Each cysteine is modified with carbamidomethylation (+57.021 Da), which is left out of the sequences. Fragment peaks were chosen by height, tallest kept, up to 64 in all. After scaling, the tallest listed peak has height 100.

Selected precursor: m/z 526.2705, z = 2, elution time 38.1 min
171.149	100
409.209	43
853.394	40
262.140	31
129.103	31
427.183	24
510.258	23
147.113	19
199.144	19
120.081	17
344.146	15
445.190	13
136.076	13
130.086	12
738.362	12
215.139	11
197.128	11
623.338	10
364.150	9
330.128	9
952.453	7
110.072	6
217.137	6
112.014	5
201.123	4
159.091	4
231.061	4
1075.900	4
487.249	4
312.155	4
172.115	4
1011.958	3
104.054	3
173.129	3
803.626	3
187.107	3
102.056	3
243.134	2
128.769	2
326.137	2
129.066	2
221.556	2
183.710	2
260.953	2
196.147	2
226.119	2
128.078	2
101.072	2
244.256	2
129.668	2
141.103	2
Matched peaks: {"y1": 147.113, "y2": 262.140, "y3": 409.209, "y4": 510.258, "y5": 623.338, "y6": 738.362, "y7": 853.394, "b2": 199.144, "y1-H2O": 129.103, "y1-NH3": 130.086, "a2": 171.149, "int LT-H2O": 197.128, "int LT": 215.139, "int DD": 231.061, "int VDD": 330.128, "int DDL": 344.146, "int TFD": 364.150, "int DDLT": 445.190, "immonium F": 120.081}
Proposed sequence: VVDDLTFDK, almost certain, 99%
Formula: C47H74N10O17
Matched intensity: 77%
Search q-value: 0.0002
From protein: Uncharacterized protein (TPE_1808, S5ZNU5)

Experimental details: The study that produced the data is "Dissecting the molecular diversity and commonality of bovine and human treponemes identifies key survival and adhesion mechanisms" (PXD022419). Conditions of this sample: organism: Treponema pedis; material: cell pellet. Digestion: trypsin. Mass spectrometer: Q Exactive.